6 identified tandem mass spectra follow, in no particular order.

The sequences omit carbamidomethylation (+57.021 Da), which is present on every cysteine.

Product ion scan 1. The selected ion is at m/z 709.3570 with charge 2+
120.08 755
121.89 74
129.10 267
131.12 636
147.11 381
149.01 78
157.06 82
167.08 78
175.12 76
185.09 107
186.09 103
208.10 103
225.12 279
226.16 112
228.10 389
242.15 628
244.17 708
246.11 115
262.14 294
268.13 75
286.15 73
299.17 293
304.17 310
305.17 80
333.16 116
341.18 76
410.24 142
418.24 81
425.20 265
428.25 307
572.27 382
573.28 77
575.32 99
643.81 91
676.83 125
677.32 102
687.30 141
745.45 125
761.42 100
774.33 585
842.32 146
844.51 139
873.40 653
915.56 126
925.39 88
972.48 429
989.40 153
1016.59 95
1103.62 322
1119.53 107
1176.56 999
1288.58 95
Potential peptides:
* IQGFVVSDFYDK [99%]
Elemental formula: C67H96N14O20
Theoretical neutral mass: 1416.6925 Da
Precursor error: +4.9 ppm
Backbone bonds with an ion: 10 of 11
Fragment annotation:
| m/z | ion |
|---|---|
| 120.08 | immonium F |
| 129.10 | y1-H2O |
| 147.11 | y1 |
| 186.09 | int. QG |
| 225.12 | b2-NH3 |
| 242.15 | b2 |
| 262.14 | y2 |
| 299.17 | b3 |
| 304.17 | int. GFV |
| 333.16 | int. QGF |
| 425.20 | y3 |
| 572.27 | y4 |
| 643.81 | y11-H2O^2 |
| 687.30 | y5 |
| 774.33 | y6 |
| 873.40 | y7 |
| 972.48 | y8 |
| 1119.53 | y9 |
| 1176.56 | y10 |

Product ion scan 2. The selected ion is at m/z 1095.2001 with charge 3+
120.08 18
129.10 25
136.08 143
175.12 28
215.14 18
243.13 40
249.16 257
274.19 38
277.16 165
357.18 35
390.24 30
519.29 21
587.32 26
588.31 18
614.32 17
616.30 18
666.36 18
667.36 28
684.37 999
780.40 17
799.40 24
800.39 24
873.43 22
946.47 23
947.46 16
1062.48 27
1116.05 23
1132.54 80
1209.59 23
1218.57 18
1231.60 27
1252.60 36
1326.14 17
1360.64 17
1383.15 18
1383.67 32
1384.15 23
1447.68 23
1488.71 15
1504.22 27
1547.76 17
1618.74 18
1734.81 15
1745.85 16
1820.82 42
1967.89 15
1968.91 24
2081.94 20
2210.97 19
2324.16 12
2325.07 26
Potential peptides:
* YILENFSGESLEGVKEQEVGEFDPPSEVR [99%]
Elemental formula: C145H219N35O52
Theoretical neutral mass: 3282.5568 Da
Precursor error: +6.6 ppm
Backbone bonds with an ion: 17 of 28
Fragment annotation:
| m/z | ion |
|---|---|
| 120.08 | immonium F |
| 136.08 | immonium Y |
| 175.12 | y1 |
| 215.14 | int. LE-CO |
| 243.13 | int. LE |
| 249.16 | a2 |
| 274.19 | y2 |
| 277.16 | b2 |
| 357.18 | int. LEN |
| 390.24 | b3 |
| 519.29 | b4 |
| 587.32 | y5 |
| 616.30 | y11^2 |
| 666.36 | y6-H2O |
| 684.37 | y6 |
| 780.40 | b6 |
| 799.40 | y7 |
| 873.43 | y15^2 |
| 946.47 | y8 |
| 1116.05 | y20^2 |
| 1132.54 | y10 |
| 1231.60 | y11 |
| 1252.60 | y23^2 |
| 1326.14 | y24^2 |
| 1360.64 | y12 |
| 1383.15 | y25^2 |
| 1447.68 | y26^2 |
| 1488.71 | y13 |
| 1504.22 | y27^2 |
| 1745.85 | y15 |

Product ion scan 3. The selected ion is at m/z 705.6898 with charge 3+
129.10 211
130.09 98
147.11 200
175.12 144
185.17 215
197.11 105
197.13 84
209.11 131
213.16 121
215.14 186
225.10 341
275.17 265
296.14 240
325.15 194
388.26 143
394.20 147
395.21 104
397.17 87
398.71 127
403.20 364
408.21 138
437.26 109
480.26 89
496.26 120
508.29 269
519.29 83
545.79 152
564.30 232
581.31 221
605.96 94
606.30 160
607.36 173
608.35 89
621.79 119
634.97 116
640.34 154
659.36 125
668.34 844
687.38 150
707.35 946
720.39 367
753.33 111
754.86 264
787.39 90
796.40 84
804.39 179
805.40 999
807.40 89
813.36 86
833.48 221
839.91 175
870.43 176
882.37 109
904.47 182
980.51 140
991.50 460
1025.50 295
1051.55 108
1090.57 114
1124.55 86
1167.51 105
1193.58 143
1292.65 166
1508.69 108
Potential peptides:
* VLSHAVSESDVSVHSTFASR [99%]
Elemental formula: C90H143N27O32
Theoretical neutral mass: 2114.0392 Da
Precursor error: +3.9 ppm
Backbone bonds with an ion: 14 of 19
Fragment annotation:
| m/z | ion |
|---|---|
| 175.12 | y1 |
| 185.17 | a2 |
| 197.11 | int. SH-CO |
| 209.11 | int. HA |
| 213.16 | b2 |
| 225.10 | int. SH |
| 296.14 | int. SHA |
| 394.20 | y7-H2O^2 |
| 395.21 | int. SHAV |
| 403.20 | y7^2 |
| 437.26 | b4 |
| 480.26 | y4 |
| 496.26 | y9^2 |
| 508.29 | b5 |
| 545.79 | y10^2 |
| 581.31 | y5 |
| 605.96 | y17^3 |
| 606.30 | b12^2 |
| 607.36 | b6 |
| 634.97 | y18^3 |
| 668.34 | y6 |
| 754.86 | y14^2 |
| 787.39 | y7-H2O |
| 804.39 | y15^2 |
| 805.40 | y7 |
| 839.91 | y16^2 |
| 904.47 | y8 |
| 991.50 | y9 |
| 1025.50 | b10 |
| 1090.57 | y10 |
| 1124.55 | b11 |
| 1193.58 | b12-H2O |
| 1292.65 | y12 |
| 1508.69 | y14 |

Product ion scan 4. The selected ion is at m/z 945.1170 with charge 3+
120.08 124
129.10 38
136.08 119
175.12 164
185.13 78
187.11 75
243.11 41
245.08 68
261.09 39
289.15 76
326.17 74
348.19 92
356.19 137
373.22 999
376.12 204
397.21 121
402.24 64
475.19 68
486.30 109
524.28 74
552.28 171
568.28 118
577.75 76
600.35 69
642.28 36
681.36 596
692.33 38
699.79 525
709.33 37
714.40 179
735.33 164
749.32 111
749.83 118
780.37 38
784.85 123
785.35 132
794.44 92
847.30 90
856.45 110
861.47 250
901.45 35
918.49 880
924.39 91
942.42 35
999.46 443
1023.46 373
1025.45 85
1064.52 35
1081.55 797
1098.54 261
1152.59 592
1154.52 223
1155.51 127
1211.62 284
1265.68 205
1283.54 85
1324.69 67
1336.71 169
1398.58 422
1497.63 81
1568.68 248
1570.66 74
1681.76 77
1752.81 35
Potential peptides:
* SDVLHPCDVMEDVAIAYGFNNIPTR [98%]
Elemental formula: C123H189N33O40S2
Theoretical neutral mass: 2832.3211 Da
Precursor error: +2.8 ppm
Backbone bonds with an ion: 17 of 24
Fragment annotation:
| m/z | ion |
|---|---|
| 120.08 | immonium F |
| 136.08 | immonium Y |
| 175.12 | y1 |
| 185.13 | int. AI |
| 245.08 | int. ED |
| 261.09 | int. ME |
| 356.19 | y3-NH3 |
| 373.22 | y3 |
| 376.12 | int. MED |
| 397.21 | b4-H2O |
| 475.19 | int. DVME |
| 486.30 | y4 |
| 524.28 | a5 |
| 552.28 | b5 |
| 568.28 | y10-NH3^2 |
| 577.75 | b10^2 |
| 600.35 | y5 |
| 642.28 | b11^2 |
| 699.79 | b12^2 |
| 714.40 | y6 |
| 749.32 | b13^2 |
| 784.85 | b14^2 |
| 785.35 | b14^2+i |
| 861.47 | y7 |
| 901.45 | y8-NH3 |
| 918.49 | y8 |
| 924.39 | b8 |
| 1023.46 | b9 |
| 1064.52 | y9-NH3 |
| 1081.55 | y9 |
| 1152.59 | y10 |
| 1154.52 | b10 |
| 1265.68 | y11 |
| 1283.54 | b11 |
| 1336.71 | y12 |
| 1398.58 | b12 |
| 1497.63 | b13 |
| 1568.68 | b14 |
| 1681.76 | b15 |
| 1752.81 | b16 |

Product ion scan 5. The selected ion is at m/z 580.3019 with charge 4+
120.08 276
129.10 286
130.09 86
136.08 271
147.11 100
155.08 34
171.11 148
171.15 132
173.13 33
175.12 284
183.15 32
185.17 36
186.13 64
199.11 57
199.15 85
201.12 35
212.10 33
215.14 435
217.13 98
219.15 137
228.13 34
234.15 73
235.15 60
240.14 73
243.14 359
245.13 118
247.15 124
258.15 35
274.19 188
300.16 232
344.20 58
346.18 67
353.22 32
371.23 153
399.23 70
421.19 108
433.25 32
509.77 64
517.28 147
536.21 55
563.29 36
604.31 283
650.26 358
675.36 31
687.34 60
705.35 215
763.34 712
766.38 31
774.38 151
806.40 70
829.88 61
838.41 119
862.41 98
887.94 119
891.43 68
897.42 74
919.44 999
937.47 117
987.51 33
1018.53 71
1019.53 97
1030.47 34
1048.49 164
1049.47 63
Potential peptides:
* TPFVVVQGHRPMYTTSNEVR [99%]
Elemental formula: C102H160N30O30S
Theoretical neutral mass: 2317.1637 Da
Precursor error: +6.4 ppm
Backbone bonds with an ion: 13 of 19
Fragment annotation:
| m/z | ion |
|---|---|
| 120.08 | immonium F |
| 136.08 | immonium Y |
| 171.11 | a2 |
| 175.12 | y1 |
| 199.11 | b2 |
| 274.19 | y2 |
| 344.20 | int. PFV |
| 346.18 | b3 |
| 517.28 | y4 |
| 604.31 | y5 |
| 675.36 | b12^2 |
| 687.34 | y6-H2O |
| 705.35 | y6 |
| 774.38 | y13^2 |
| 806.40 | y7 |
| 829.88 | y14-NH3^2 |
| 838.41 | y14^2 |
| 887.94 | y15^2 |
| 937.47 | y16^2 |

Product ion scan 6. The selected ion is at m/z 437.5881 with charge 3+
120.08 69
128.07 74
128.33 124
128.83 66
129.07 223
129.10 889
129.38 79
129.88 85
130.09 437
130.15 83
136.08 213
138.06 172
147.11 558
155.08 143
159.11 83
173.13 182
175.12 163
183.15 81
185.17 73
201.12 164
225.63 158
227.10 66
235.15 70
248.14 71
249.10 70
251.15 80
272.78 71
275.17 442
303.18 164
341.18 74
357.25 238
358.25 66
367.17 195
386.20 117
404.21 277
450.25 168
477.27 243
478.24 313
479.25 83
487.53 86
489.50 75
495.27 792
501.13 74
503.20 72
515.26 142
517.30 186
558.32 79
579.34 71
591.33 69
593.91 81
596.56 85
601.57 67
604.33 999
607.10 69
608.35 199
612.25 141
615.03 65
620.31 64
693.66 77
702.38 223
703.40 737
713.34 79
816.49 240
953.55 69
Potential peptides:
* KTQHLVSLEGAK [99%]
Elemental formula: C57H99N17O18
Theoretical neutral mass: 1309.7354 Da
Precursor error: +5.4 ppm
Backbone bonds with an ion: 8 of 11
Fragment annotation:
| m/z | ion |
|---|---|
| 129.07 | int. GA |
| 129.10 | y1-H2O |
| 130.09 | y1-NH3 |
| 147.11 | y1 |
| 201.12 | y2-NH3 |
| 248.14 | b4^2 |
| 251.15 | int. HL |
| 275.17 | y3 |
| 341.18 | b3-NH3 |
| 367.17 | int. TQH |
| 386.20 | y4-H2O |
| 404.21 | y4 |
| 477.27 | y9^2 |
| 478.24 | b4-NH3 |
| 495.27 | b4 |
| 517.30 | y5 |
| 591.33 | b5-NH3 |
| 604.33 | y6 |
| 608.35 | b5 |
| 703.40 | y7 |
| 816.49 | y8 |
| 953.55 | y9 |

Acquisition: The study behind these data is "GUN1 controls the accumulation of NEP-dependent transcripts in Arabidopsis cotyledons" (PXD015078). The sample under study is from Arabidopsis thaliana. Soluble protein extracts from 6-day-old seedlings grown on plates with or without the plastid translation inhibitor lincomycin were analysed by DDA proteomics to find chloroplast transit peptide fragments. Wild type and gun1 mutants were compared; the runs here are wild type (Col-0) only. The digest was prepared with trypsin. Instrument: Q Exactive.